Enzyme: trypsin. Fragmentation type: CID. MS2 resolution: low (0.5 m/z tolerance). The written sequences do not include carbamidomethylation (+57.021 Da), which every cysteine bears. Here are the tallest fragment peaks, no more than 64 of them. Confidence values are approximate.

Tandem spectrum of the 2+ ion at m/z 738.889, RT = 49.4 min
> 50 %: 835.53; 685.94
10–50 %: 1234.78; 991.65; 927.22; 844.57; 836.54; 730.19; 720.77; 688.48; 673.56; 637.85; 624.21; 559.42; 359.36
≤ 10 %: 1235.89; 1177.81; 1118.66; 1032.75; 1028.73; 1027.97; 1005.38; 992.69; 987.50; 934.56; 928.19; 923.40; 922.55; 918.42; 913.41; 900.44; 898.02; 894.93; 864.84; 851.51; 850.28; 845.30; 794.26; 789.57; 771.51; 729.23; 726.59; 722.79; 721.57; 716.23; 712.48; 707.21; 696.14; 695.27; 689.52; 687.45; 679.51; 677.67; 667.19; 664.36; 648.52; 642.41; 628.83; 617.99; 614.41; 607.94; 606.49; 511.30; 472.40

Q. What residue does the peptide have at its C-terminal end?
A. L/I, that is, leucine or isoleucine.

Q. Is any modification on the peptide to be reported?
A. No, there is none to report.

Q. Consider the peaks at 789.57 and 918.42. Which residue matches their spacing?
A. The step is 128.85; glutamate (E) has residue mass 129.04 and matches it.

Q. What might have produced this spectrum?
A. LEGGEGVFESIRAL (0.99)

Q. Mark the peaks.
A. y3 (359.36), y4 (472.40), y5 (559.42), y6 (688.48), y7 (835.53), y8 (934.56), y9 (991.65), y11 (1177.81), y12 (1234.78), y12^2 (617.99), b7 (642.41), b8 (789.57), b9 (918.42), b11 (1118.66), b12^2 (637.85), b8-H2O (771.51), b9-H2O (900.44), b10-H2O (987.50), a7 (614.41), b13^2 or y13-H2O^2 (673.56), prec-H2O^2 (730.19), y6+i (689.52), y7+i (836.54), y9+i (992.69), y12+i (1235.89)

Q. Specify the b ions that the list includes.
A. b7, b8, b9, b11 and b12.